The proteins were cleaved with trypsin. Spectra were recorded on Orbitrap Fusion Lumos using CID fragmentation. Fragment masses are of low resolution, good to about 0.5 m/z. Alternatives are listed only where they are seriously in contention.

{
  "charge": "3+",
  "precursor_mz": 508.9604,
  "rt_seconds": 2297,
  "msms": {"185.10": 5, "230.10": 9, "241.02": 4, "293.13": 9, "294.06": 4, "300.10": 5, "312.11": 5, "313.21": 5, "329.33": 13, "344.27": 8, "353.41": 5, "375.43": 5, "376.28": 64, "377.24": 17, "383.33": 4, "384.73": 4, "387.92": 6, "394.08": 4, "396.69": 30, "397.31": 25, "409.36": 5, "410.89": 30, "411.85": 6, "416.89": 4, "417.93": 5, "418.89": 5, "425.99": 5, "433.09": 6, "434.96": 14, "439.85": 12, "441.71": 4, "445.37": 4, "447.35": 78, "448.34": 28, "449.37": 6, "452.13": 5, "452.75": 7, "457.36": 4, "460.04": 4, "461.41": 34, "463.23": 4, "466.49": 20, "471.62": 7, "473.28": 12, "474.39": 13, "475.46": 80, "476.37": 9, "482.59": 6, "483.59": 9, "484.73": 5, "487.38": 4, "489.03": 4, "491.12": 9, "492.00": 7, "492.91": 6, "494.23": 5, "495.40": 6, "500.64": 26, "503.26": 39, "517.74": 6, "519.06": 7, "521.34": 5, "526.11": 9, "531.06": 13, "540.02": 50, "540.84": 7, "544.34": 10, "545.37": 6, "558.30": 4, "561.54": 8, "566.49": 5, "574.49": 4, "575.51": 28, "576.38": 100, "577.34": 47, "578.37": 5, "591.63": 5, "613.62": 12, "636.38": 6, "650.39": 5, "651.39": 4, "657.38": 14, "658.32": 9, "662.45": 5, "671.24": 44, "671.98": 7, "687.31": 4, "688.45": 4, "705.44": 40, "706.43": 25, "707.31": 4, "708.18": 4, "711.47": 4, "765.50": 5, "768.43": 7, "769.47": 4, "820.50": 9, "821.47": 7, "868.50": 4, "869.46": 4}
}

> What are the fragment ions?
185.10 b2
300.10 b3
329.33 b4(2+)
344.27 y4-H2O(2+)
376.28 y1
377.24 y1 isotope
410.89 b5(2+)
434.96 y5(2+)
447.35 y2
448.34 y2 isotope
466.49 b6-H2O(2+)
475.46 b6(2+)
503.26 precursor-H2O(3+)
540.02 b7(2+)
575.51 b8(2+)
576.38 y3
577.34 y3 isotope
613.62 y6(2+)
657.38 b4
671.24 y7(2+)
705.44 y4
820.50 b5
868.50 y5

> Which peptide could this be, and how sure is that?
LADK[TMT6plex]YEEAK[TMT6plex]
Match probability: 0.99

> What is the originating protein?
Nuclear pore complex protein Nup88 (NUP88, Q99567), residues 622 to 630.

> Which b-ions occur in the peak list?
b2, b3, b4, b5, b6, b7 and b8.